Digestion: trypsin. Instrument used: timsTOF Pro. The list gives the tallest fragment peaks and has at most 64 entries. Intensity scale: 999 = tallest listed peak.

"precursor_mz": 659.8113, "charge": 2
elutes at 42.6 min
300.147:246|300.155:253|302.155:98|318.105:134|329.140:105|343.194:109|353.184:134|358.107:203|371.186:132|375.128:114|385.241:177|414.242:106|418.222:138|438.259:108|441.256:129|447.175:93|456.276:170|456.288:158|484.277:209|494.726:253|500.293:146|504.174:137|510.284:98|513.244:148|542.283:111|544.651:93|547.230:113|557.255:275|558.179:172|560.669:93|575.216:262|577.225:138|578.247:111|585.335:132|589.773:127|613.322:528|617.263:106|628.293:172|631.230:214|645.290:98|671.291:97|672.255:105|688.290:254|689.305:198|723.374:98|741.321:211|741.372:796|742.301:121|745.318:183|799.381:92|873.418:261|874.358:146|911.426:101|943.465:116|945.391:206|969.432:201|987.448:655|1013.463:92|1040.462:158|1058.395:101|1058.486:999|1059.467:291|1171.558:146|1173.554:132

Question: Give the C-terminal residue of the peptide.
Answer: Glutamate (E)

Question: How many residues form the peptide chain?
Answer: It has 12 residues.

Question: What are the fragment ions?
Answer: y5 at 578.247; b3 +LAD at 300.155; b5 +LA at 484.277; b6 +E at 613.322; b7 +Q at 741.372; b9 +MD at 987.448; b10 +A at 1058.486; b11 +I at 1171.558; y6-H2O at 688.290; b7-H2O at 723.374; b9-H2O at 969.432; b10-H2O at 1040.462; int(EQMD) at 504.174

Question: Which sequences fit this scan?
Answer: {"LADLAEQMDAIE": 0.99}

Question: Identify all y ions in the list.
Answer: y5.

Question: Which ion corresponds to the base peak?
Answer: The peak at m/z 1058.486 comes from b10, that is, the first 10 residues (LADLAEQMDA), charge 1+.

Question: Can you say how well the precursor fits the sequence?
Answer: By calculation the m/z is 659.8134, which means an error of -3.2 ppm.